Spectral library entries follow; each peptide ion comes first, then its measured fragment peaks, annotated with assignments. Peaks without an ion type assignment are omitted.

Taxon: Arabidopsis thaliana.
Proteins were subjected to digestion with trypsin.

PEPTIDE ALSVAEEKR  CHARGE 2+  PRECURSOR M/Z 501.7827
• [72.082] 31 (immonium V)
• [84.045] 23 (immonium E-H2O)
• [84.081] 54 (immonium K-NH3)
• [86.097] 73 (immonium L/I)
• [102.055] 32 (immonium E)
• [157.134] 100 (a2)
• [175.119] 38 (y1)
• [185.128] 45 (b2)
• [254.149] 23 (b3-H2O)
• [272.160] 25 (b3)
• [303.214] 21 (y2)
• [409.721] 16 (y7 2+)
• [432.255] 8 (y3)
• [561.301] 21 (y4)
• [632.335] 60 (y5)
• [731.396] 15 (y6)
• [818.435] 61 (y7)
Posterior probability: 0.99

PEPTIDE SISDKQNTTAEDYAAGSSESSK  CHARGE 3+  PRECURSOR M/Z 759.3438
• [173.093] 7 (int TA)
• [173.129] 97 (a2)
• [201.123] 31 (b2)
• [234.145] 9 (y2)
• [245.076] 5 (int ED)
• [251.102] 10 (int DY-CO)
• [279.099] 8 (int DY)
• [316.115] 12 (int AED)
• [321.175] 21 (y3)
• [350.134] 7 (int DYA)
• [450.219] 6 (y4)
• [479.237] 6 (b9-H2O 2+)
• [531.280] 6 (b5)
• [537.251] 9 (y5)
• [624.281] 21 (y6)
• [645.796] 16 (b12 2+)
• [663.289] 6 (y7-H2O)
• [681.305] 100 (y7)
• [752.342] 90 (y8)
• [773.376] 10 (b7)
• [823.380] 74 (y9)
• [874.428] 10 (b8)
• [986.448] 26 (y10)
• [1046.513] 8 (b10)
• [1101.473] 20 (y11)
• [1175.553] 7 (b11)
• [1230.511] 18 (y12)
• [1272.558] 6 (b12-H2O)
• [1290.587] 31 (b12)
• [1301.556] 9 (y13)
Posterior probability: 0.99

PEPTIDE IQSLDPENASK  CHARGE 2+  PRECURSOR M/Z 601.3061
• [84.045] 12 (immonium E-H2O)
• [84.081] 16 (immonium K-NH3)
• [86.097] 100 (immonium L/I)
• [87.056] 5 (immonium N)
• [101.071] 10 (immonium Q)
• [102.055] 10 (immonium E)
• [129.102] 30 (y1-H2O)
• [130.086] 8 (y1-NH3)
• [147.112] 12 (y1)
• [173.128] 11 (int SL-CO)
• [201.123] 9 (int SL)
• [216.098] 5 (int QS)
• [225.122] 17 (b2-NH3)
• [227.102] 5 (int PE)
• [229.118] 5 (int LD)
• [234.144] 4 (y2)
• [242.149] 37 (b2)
• [311.170] 8 (b3-H2O)
• [329.182] 7 (b3)
• [341.144] 4 (int PEN)
• [419.224] 6 (y4)
• [535.756] 8 (y10-H2O 2+)
• [628.289] 5 (y6-NH3)
• [645.320] 59 (y6)
• [760.343] 13 (y7)
• [873.426] 10 (y8)
• [960.464] 34 (y9)
• [1071.491] 5 (y10-NH3)
Posterior probability: 0.99

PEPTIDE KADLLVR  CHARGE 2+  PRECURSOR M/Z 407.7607
• [72.081] 25 (immonium V)
• [84.081] 100 (immonium K-NH3)
• [86.097] 58 (immonium L/I)
• [88.040] 3 (immonium D)
• [101.108] 5 (a1)
• [112.087] 4 (immonium R-NH3)
• [175.119] 28 (y1)
• [183.113] 6 (b2-NH3)
• [200.140] 4 (b2)
• [274.188] 3 (y2)
• [315.168] 3 (b3)
• [387.268] 4 (y3)
• [399.248] 14 (precursor-NH3 2+)
• [500.355] 10 (y4)
• [615.382] 15 (y5)
• [686.417] 10 (y6)
Posterior probability: 0.99

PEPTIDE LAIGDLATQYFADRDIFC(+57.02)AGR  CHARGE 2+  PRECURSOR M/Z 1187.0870
• [175.119] 24 (y1)
• [185.128] 9 (b2)
• [201.123] 9 (int DL-CO)
• [229.118] 8 (int DL)
• [232.138] 6 (y2)
• [303.177] 7 (y3)
• [357.174] 7 (int AIGD)
• [463.209] 9 (y4)
• [470.261] 17 (b5)
• [610.274] 12 (y5)
• [664.306] 7 (y11 2+)
• [723.360] 74 (y6)
• [820.382] 8 (y7-H2O)
• [821.364] 7 (y7-NH3)
• [838.386] 17 (y7)
• [883.485] 9 (b9)
• [952.456] 100 (y16 2+)
• [994.488] 60 (y8)
• [1092.484] 12 (y9-NH3)
• [1178.080] 22 (precursor-H2O 2+)
• [1178.582] 52 (precursor-NH3 2+)
• [1180.550] 9 (y10)
• [1181.556] 11 (y10 iso1)
• [1310.594] 9 (y11-NH3)
• [1311.592] 11 (y11-NH3 iso1)
• [1379.681] 8 (b13)
• [1380.695] 9 (b13 iso1)
• [1473.646] 16 (y12-NH3)
• [1601.710] 10 (y13-NH3)
• [1650.809] 55 (b15)
• [1702.764] 17 (y14-NH3)
• [1773.795] 11 (y15-NH3)
Posterior probability: 0.99